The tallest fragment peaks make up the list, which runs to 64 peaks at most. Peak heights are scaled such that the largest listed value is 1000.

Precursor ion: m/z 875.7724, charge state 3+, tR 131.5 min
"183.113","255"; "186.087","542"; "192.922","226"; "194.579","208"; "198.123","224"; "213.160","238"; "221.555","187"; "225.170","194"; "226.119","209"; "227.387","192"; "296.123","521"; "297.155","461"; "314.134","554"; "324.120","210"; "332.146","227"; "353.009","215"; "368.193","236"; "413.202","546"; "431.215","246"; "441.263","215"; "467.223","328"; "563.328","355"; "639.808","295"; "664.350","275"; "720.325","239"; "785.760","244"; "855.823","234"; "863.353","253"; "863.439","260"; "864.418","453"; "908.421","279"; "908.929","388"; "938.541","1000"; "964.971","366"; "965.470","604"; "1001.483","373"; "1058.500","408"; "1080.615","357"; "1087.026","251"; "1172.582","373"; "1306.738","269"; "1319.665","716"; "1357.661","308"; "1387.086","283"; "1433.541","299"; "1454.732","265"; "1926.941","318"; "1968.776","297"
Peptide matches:
1. EAGQVLVLGMGDVGQLGHGEDIFQR [90%]
Modified residues: none
Formula: C113H181N33O37S
Theoretical neutral mass: 2624.3017 Da
Mass error: -2.4 ppm
Backbone bonds with an ion: 7 of 24
Organism: Sparus aurata
Residues whose order the peaks leave open: E1-V7, G9-Q15, G19-D21, I22-R25
Peak labels:
b5-18 467.223
y4 563.328
y7 864.418
y17^2+ 908.421
y17^2+ isotope 908.929
y18^2+ 964.971
b20-18^2+ 965.470
y8 1001.483
y9 1058.500
b15 1454.732

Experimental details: Source organism: Sparus aurata. The sample: material: skin mucus; treatment: hypoxia. Protein digestion was performed with trypsin. What were the spectra measured on? Q Exactive.